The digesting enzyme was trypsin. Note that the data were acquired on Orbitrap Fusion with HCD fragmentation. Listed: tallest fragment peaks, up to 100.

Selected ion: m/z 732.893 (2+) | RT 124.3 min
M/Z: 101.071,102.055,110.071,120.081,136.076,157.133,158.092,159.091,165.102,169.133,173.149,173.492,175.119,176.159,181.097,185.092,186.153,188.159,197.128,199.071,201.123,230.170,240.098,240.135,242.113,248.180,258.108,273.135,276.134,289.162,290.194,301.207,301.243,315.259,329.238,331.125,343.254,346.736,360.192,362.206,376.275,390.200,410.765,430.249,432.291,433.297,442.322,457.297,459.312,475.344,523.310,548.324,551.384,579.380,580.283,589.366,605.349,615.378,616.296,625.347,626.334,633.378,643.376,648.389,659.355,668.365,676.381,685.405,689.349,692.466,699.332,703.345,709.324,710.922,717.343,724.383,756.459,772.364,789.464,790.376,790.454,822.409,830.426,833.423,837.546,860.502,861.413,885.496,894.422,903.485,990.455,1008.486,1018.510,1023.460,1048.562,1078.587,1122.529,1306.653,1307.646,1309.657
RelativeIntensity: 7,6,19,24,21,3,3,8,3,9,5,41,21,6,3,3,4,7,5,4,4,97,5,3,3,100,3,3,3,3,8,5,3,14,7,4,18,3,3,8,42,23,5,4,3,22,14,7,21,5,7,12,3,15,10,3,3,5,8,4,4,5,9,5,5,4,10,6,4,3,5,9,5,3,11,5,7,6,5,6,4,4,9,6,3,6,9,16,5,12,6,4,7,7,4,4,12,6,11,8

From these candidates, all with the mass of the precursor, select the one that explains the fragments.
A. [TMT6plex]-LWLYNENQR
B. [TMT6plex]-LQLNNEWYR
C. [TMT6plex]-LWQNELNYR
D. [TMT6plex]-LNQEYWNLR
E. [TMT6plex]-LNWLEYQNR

E, sequence [TMT6plex]-LNWLEYQNR. A count of matched b and y ions gives 4 for A, 3 for B, 3 for C, 5 for D and 13 for E.

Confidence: 99%
Matched peaks: 175.12 (y1+), 289.16 (y2+), 580.28 (y4+), 709.32 (y5+), 822.41 (y6+), 1008.49 (y7+), 1122.53 (y8+), 343.25 (b1+), 457.30 (b2+), 643.38 (b3+), 756.46 (b4+), 885.50 (b5+), 1048.56 (b6+), 158.09 (y1-NH3+), 315.26 (a1+), 615.38 (a3+), 724.38 (precursor-NH3++), 101.07 (immonium Q), 102.06 (immonium E), 136.08 (immonium Y), 159.09 (immonium W), 230.17 (whole tag)